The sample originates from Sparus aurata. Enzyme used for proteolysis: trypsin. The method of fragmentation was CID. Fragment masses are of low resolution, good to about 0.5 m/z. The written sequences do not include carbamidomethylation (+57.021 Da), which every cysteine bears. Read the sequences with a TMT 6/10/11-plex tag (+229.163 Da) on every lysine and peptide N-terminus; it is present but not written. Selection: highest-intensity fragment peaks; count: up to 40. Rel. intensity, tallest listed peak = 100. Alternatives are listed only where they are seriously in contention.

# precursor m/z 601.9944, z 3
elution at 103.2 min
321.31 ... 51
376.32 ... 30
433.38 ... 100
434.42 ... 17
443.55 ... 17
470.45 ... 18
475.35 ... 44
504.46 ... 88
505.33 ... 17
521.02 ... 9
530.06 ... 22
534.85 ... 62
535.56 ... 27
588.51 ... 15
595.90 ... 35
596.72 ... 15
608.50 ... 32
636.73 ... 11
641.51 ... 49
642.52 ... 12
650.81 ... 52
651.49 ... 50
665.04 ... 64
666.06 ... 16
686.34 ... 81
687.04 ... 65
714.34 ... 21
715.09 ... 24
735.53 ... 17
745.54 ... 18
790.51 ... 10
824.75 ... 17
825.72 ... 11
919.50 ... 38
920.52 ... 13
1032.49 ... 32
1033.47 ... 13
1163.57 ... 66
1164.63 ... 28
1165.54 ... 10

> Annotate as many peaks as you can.
376.32: y1 +K; 433.38: y2 +G; 504.46: y3 +A; 641.51: y4 +H; 321.31: y4++; 443.55: y6++ +LM; 790.51: b5; 919.50: b6 +E; 1032.49: b7 +L; 1163.57: b8 +M; 650.81: b9++ +H; 686.34: b10++ +A; 715.09: b11++ +G; 434.42: y2 isotope; 505.33: y3 isotope; 642.52: y4 isotope; 920.52: b6 isotope; 1033.47: b7 isotope; 1164.63: b8 isotope

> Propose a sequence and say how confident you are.
INEGFELMHAGK, probability 99%

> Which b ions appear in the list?
b5, b6, b7, b8, b9, b10 and b11.

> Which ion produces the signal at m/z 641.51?
At m/z 641.51 the ion is y4, which denotes the last 4 residues (HAGK), charge 1+.